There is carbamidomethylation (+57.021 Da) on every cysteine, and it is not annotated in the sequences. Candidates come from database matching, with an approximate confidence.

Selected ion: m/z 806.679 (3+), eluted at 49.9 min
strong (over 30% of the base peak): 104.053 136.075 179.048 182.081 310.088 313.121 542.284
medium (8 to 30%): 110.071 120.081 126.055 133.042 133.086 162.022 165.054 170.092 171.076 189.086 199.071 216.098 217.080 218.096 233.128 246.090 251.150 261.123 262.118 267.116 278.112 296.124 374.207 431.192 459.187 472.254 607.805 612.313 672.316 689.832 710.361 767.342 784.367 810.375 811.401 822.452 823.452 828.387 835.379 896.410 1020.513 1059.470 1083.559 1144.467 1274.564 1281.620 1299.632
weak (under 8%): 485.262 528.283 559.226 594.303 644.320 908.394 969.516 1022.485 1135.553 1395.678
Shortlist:
- IHDENSSLYNTPPCFGIYMC (fairly confident)
Modified residues: only the fixed ones
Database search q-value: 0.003
Neutral mass: 2417.015 Da
Residues the ladder does not order: I1-H2, D3-L8, N10-T11, P12-Y18
Peak labels: y1 179.048, immonium Y 136.075, immonium M 104.053, y2 310.088, immonium F 120.081, immonium C(cam) 133.042, internal-PPCFGI 672.316, y9 1144.467, immonium H 110.071, b8 896.410, b11 1274.564, b2 251.150, b9 1059.470

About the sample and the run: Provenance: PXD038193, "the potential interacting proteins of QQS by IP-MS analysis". The biological source of the sample is Arabidopsis thaliana. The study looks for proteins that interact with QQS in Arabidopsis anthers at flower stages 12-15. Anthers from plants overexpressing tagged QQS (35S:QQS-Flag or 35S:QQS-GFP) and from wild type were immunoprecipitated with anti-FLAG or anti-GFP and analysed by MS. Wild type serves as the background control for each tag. Conditions of this sample: material: anthers; time: flower stage 12-15; genotype: wild type; extract: anti-FLAG immunoprecipitation. The sample was digested using trypsin. Spectra from LTQ, fragmentation method HCD.